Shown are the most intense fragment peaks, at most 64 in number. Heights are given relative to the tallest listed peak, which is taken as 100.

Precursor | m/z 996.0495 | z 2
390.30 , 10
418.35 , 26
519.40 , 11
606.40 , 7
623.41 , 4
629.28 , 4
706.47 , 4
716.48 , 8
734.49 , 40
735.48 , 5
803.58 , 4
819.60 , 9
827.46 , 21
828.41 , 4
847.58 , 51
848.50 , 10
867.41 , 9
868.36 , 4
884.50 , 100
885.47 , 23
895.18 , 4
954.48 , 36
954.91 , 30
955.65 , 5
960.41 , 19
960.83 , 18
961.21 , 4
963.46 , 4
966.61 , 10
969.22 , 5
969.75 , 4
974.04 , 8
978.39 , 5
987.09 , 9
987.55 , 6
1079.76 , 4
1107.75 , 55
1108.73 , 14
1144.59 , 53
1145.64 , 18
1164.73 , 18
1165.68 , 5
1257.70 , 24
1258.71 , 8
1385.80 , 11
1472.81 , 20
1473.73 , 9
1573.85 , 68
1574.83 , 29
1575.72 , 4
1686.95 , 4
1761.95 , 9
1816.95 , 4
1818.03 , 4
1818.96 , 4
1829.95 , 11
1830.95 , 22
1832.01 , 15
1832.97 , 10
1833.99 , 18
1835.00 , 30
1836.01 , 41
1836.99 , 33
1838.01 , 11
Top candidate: (tmtpro)-ITSQIFIGPTYYQR (confident, 99%)
Modified residues: a TMTpro tag on the N-terminus; Molecular formula: C87[13C]7H144N20[15N]2O25; Monoisotopic mass: 1990.0849 Da; Precursor mass error: -0.2 ppm; Bond coverage: 9 of 13; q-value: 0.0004; Protein match: DNA-directed RNA polymerase II subunit RPB2 (POLR2B, P30876); Protein positions: 1037-1050
Ions assigned: 884.50 -> y7; 1573.85 -> y13; 1107.75 -> b7; 1144.59 -> y9; 847.58 -> b5; 734.49 -> b4; 1574.83 -> y13 isotope; 418.35 -> b1; 1257.70 -> y10; 885.47 -> y7 isotope; 827.46 -> y6; 1472.81 -> y12; 1164.73 -> b8; 1145.64 -> y9 isotope; 1108.73 -> b7 isotope; 1385.80 -> y11; 519.40 -> b2; 848.50 -> b5 isotope; 966.61 -> a6; 390.30 -> a1; 987.09 -> precursor-18^2+; 819.60 -> a5; 1473.73 -> y12 isotope; 867.41 -> y7-17; 716.48 -> b4-18; 1258.71 -> y10 isotope; 606.40 -> b3; 735.48 -> b4 isotope; 1165.68 -> b8 isotope; 868.36 -> y7-17 isotope; 706.47 -> a4; 1818.03 -> b13 isotope; 1079.76 -> a7; 828.41 -> y6 isotope; 629.28 -> y4; 1816.95 -> b13

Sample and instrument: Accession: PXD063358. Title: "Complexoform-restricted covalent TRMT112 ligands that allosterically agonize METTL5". The biological source of the sample is Homo sapiens. Sample details: strain: Ramos; material: cells; extract: streptavidin enrichment of probe-labelled proteins (protein-directed ABPP); method: TMT multiplex, MS3, Orbitrap; multiplexed conditions: DMSO or competitors FWG-1A, FWG-1B, FWG-2A, FWG-2B (50 µM, 3 h) followed by alkyne probes FWG-3A, FWG-3B, FWG-4A, FWG-4B (10 µM, 1 h); fraction: 01. Proteolysis: trypsin. Fragmentation | CID. Fragment masses are of low resolution, good to about 0.5 m/z.